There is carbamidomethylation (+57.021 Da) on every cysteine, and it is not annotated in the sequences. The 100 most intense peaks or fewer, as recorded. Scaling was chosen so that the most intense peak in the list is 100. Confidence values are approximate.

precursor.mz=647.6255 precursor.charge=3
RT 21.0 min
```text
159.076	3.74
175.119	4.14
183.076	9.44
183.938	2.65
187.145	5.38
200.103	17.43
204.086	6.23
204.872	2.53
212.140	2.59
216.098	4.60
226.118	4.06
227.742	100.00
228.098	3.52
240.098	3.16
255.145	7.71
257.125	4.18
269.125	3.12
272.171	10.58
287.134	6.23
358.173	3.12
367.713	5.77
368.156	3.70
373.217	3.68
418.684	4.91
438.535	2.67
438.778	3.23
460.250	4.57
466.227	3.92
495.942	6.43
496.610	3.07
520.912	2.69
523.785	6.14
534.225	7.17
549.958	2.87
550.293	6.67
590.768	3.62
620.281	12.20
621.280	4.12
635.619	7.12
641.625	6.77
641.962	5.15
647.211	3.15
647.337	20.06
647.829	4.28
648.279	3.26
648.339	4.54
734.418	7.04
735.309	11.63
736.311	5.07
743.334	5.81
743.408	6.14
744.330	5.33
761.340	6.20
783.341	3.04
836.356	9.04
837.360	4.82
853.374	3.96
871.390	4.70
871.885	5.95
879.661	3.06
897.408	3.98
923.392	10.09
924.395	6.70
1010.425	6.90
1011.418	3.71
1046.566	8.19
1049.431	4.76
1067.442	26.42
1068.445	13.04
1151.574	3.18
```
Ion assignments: [(175.119, "y1 +R"), (272.171, "y2 +P"), (373.217, "y3 +T"), (460.250, "y4 +S"), (620.281, "y5 +C"), (735.309, "y6 +D"), (368.156, "y6²⁺"), (836.356, "y7 +T"), (418.684, "y7²⁺"), (923.392, "y8 +S"), (1010.425, "y9 +S"), (1067.442, "y10 +G"), (534.225, "y10²⁺"), (590.768, "y11²⁺ +L"), (871.390, "y17²⁺"), (200.103, "b2 +AQ"), (287.134, "b3 +S"), (358.173, "b4 +A"), (761.340, "b8"), (255.145, "y2-NH3"), (1049.431, "y10-H2O"), (783.341, "y15-H2O²⁺"), (183.076, "b2-NH3"), (269.125, "b3-H2O"), (743.334, "b8-H2O"), (641.625, "prec-H2O³⁺"), (159.076, "int. SA"), (216.098, "int. QS"), (621.280, "y5 isotope"), (641.962, "prec-H2O³⁺ isotope"), (736.311, "y6 isotope"), (837.360, "y7 isotope"), (871.885, "y17²⁺ isotope"), (924.395, "y8 isotope"), (1068.445, "y10 isotope")]
Assignment: AQSASSQTLGSSTDCSTPR [very high]
Modifications: only the fixed ones
Formula: C74H125N25O34S
Monoisotopic mass: 1939.8541 Da
Error: +0.3 ppm
Intensity explained: 49%
Bonds covered: 14 of 18
Order taken from the database: A1-Q2, S5-T8

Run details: Peptides were produced with trypsin as the protease. Fragmentation by HCD.